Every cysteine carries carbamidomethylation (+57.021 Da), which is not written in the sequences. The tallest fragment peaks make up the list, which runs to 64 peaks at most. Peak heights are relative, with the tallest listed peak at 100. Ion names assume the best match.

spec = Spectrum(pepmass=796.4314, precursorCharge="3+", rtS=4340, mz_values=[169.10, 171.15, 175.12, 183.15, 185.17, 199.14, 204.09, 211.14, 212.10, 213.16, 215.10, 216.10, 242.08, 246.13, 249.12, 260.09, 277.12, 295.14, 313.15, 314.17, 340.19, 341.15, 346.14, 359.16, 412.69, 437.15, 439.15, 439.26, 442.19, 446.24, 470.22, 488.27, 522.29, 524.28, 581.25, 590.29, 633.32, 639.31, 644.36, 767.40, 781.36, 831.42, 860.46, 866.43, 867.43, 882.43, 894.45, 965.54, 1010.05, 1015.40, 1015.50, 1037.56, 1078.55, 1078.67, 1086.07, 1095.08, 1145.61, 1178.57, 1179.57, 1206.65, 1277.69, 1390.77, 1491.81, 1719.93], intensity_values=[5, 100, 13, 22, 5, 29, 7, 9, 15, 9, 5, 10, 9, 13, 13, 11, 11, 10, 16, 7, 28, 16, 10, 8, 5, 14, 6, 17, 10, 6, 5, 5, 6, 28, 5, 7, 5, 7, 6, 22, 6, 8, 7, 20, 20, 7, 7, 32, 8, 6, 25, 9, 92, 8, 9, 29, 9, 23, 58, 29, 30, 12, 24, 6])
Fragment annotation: 175.12 y1 | 524.28 y4 | 639.31 y5 | 767.40 y6 | 882.43 y7 | 1078.55 y9 | 1206.65 y10 | 1277.69 y11 | 1390.77 y12 | 1491.81 y13 | 1719.93 y15 | 860.46 y15++ | 965.54 y17++ | 1037.56 y19++ | 1095.08 y20++ | 199.14 b2 | 314.17 b3 | 1086.07 y20-H2O++ | 171.15 a2 | 183.15 int PI-CO | 211.14 int PI | 215.10 int VD | 242.08 int DGS-H2O | 260.09 int DGS | 340.19 int PIE | 359.16 int DKD | 439.26 int PIEV
Putative peptide: VVDGSPIEVTLAKPVDKDSYVR
Match confidence: firm
Alternative assignments: -
Mods: none
Calculated monoisotopic mass: 2386.2744 Da
Precursor mass error: -0.8 ppm
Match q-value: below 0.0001
Source protein: APOBEC1 complementation factor (a1cf, A0A8C4F0L1)
Location: 315-336
Measured neutral mass: 2386.272 Da

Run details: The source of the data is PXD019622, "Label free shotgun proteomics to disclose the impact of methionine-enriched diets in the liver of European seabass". Sample organism: Dicentrarchus labrax. Protease used: trypsin. What were the spectra measured on? Q Exactive.